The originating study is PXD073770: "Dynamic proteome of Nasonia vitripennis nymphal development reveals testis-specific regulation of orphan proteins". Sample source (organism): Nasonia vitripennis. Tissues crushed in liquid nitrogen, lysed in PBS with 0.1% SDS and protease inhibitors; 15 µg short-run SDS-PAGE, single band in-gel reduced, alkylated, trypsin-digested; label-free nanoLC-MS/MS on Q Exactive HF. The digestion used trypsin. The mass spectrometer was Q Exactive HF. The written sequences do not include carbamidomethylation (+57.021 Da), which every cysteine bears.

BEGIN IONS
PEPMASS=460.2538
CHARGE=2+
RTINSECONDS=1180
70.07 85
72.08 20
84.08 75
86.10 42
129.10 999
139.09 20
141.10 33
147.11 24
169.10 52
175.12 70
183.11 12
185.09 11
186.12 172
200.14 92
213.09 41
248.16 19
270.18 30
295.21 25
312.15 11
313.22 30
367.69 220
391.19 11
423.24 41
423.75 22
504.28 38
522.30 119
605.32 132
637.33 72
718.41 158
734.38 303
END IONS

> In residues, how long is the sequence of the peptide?
8 residues.

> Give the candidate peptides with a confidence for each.
GKPDVFTR, probability 99%

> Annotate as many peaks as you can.
y1 at 175.12, y3 at 423.24, y4 at 522.30, y5 at 637.33, y6 at 734.38, y6 2+ at 367.69, b2 at 186.12, b2-NH3 at 169.10, internal-PDV at 312.15, immonium P at 70.07, immonium V at 72.08, immonium K-NH3 at 84.08
Probable co-eluting peptide: AKLTLSER, charge 2, m/z 459.27; its peaks: b2 at 200.14, b3 at 313.22, y3 at 391.19, y4 at 504.28, y5 at 605.32, y6 at 718.41